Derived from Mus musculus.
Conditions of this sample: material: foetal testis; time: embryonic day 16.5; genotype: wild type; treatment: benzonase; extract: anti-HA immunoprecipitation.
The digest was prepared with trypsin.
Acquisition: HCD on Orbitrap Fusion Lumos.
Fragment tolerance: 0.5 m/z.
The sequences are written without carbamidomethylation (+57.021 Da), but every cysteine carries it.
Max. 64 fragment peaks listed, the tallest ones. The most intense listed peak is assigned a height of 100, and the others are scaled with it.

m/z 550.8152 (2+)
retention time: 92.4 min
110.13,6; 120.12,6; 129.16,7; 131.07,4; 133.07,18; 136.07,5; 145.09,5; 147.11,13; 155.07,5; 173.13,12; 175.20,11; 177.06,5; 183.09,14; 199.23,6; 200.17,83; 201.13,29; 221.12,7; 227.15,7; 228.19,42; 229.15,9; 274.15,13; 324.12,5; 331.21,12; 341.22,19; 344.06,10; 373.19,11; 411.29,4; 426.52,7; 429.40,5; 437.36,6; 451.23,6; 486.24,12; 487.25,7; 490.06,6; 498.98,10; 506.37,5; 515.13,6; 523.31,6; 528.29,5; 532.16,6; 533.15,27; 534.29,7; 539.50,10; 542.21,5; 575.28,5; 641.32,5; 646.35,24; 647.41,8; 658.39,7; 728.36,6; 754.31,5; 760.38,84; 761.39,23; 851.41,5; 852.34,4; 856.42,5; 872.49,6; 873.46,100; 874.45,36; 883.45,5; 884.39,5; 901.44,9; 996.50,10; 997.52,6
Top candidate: NLLNCLVVR
Confidence: confident
Could also be: nothing close
Modifications: only the fixed ones | Molecular formula: C47H85N15O13S | Calculated monoisotopic mass: 1099.6172 Da | Precursor error: -1.2 ppm | Bonds covered: 7 of 8 | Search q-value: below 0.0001 | Protein: Cullin-7 (Cul7, Q8VE73) | Species: Mus musculus
Annotated peaks: y1+ (175.20), a2+ (200.17), b2+ (228.19), y2+ (274.15), b3-NH3+ (324.12), b3+ (341.22), y3+ (373.19), y4+ (486.24), y5+ (646.35), y5+ iso1 (647.41), b6+ (728.36), y6+ (760.38), y6+ iso1 (761.39), y7-NH3+ (856.42), y7+ (873.46), y7+ iso1 (874.45)